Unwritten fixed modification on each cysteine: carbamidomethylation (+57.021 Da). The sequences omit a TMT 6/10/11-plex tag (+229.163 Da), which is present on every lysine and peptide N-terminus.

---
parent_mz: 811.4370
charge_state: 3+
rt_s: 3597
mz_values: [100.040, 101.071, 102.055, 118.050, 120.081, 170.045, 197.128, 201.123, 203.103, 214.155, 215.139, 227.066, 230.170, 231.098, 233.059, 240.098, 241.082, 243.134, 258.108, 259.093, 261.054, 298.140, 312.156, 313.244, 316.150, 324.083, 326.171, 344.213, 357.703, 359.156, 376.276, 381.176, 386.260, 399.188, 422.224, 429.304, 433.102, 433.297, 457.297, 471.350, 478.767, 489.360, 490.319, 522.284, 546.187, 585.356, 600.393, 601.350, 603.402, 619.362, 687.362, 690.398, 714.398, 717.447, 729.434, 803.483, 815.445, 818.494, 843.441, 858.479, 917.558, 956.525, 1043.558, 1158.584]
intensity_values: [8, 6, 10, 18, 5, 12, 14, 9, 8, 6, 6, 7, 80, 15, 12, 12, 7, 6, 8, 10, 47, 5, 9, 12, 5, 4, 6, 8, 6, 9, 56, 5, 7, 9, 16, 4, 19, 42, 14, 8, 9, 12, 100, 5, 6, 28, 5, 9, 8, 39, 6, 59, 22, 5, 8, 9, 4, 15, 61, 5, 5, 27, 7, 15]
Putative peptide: NLQQ(+0.98)EISDLTEQIAEGGK
Chance of being right: 98%
Competing matches: none in contention
Modifications: deamidation on Q4; Formula: C98[13C]8H176N24[15N]2O38; Monoisotopic mass: 2431.2848 Da; Precursor mass error: +1.8 ppm; Matched intensity: 69%; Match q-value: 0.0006; Neutral mass: 2431.289 Da
Ion assignments: immonium Q at 101.071; immonium E at 102.055; internal LT-18 at 197.128; internal IS at 201.123; internal TE-28 at 203.103; internal LT at 215.139; tag ion at 230.170; internal TE at 231.098; internal Q(+0.98)E-18 at 241.082; internal EI at 243.134; internal QQ(+0.98) at 258.108; internal Q(+0.98)E at 259.093; internal ISD-18 at 298.140; internal ISD at 316.150; b1 at 344.213; internal TEQ at 359.156; y1 at 376.276; a2 at 429.304; y2 at 433.297; b2 at 457.297; y3 at 490.319; y8-17^2 at 522.284; b3 at 585.356; y4-18 at 601.350; y4 at 619.362; y5 at 690.398; b4 at 714.398; y6 at 803.483; a5 at 815.445; b5 at 843.441; b6 at 956.525; b7 at 1043.558; b8 at 1158.584

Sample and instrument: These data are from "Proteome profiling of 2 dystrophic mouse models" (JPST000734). Sample organism: Mus musculus. Recorded for this sample: strain: C57BL/6 background; material: tibialis anterior muscle; health: mixed: healthy and Duchenne muscular dystrophy models; multiplexed genotypes: wild type, mdx, mdx52 (3 mice each); fraction: IEF fraction 13. The proteins underwent trypsin digestion. Instrument: Q Exactive, HCD.